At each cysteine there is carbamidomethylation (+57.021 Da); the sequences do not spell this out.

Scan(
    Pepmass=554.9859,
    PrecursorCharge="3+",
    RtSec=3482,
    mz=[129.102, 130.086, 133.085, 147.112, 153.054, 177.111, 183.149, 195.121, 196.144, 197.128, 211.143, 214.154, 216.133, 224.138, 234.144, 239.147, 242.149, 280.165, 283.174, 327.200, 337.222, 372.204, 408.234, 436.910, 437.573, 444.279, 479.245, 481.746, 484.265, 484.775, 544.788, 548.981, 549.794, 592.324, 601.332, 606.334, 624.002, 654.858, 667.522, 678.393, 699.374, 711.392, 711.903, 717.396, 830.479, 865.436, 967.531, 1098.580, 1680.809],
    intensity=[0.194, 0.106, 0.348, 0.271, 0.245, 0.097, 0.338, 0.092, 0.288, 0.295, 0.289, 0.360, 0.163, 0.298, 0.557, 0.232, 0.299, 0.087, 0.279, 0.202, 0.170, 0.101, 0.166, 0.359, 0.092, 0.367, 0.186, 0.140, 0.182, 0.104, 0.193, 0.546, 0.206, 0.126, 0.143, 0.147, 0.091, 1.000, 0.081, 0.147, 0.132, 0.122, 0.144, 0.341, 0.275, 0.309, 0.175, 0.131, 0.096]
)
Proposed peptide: QLIPIMHICLPISK
Confidence in the match: secure
PTMs: only the fixed ones; Theoretical neutral mass: 1661.9361 Da; Explained intensity: 71%; Bonds covered: 10 of 13; From protein: CAP-G condensin subunit (capg-2, Q20818); Position in protein: 364-377; Species: Caenorhabditis elegans; Neutral mass: 1661.936 Da
Annotation: y1-H2O at 129.102; y1-NH3 at 130.086; y1 at 147.112; IP-CO internal at 183.149; IP internal at 211.143; a2 at 214.154; y2-H2O at 216.133; b2-H2O at 224.138; y2 at 234.144; b2 at 242.149; b3-H2O at 337.222; b7-H2O²⁺ at 408.234; y11³⁺ at 436.910; y4 at 444.279; PIMH internal at 479.245; y8²⁺ at 484.265; b9-H2O²⁺ at 544.788; precursor-H2O³⁺ at 548.981; y9²⁺ at 549.794; PIMHI internal at 592.324; b10-H2O²⁺ at 601.332; y10²⁺ at 606.334; y11²⁺ at 654.858; b6-H2O at 678.393; y6-H2O at 699.374; y12²⁺ at 711.392; y6 at 717.396; y7 at 830.479; y8 at 967.531; y9 at 1098.580

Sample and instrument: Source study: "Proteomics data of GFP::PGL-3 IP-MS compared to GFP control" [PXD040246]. Taxon: Caenorhabditis elegans. Sample details: material: embryos; treatment: heat stress (26 °C); extract: GFP-Trap immunoprecipitation. Digestion of the proteins employed trypsin. Which instrument and fragmentation? Orbitrap Exploris 480 and HCD.